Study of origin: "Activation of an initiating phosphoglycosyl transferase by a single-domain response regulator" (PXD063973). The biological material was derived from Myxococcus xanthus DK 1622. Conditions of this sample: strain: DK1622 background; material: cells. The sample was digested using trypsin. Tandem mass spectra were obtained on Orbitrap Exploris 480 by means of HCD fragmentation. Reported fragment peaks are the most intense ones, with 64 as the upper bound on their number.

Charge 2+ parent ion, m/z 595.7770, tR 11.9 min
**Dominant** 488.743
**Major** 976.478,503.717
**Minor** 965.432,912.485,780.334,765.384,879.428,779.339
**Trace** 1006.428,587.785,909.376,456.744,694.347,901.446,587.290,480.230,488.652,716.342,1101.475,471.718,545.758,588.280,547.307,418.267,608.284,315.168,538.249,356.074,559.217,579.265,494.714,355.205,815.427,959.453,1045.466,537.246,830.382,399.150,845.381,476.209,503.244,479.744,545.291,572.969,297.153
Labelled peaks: 537.246 is y4 | 608.284 is y5 +A | 780.334 is y7 +GD | 909.376 is y8 +E | 1006.428 is y9 +P | 503.717 is y9^2 | 845.381 is y8-CH4SO | 471.718 is y9-CH4SO^2 | 494.714 is y9-H2O^2
Best hit: ALPEGDATM(ox)NR
Confidence in the match: 99%
Not ruled out: none
Share of listed intensity explained: 21%
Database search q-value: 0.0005
Neutral mass: 1189.539 Da
Residues the ladder does not order: A1-L2, G5-D6, T8-R11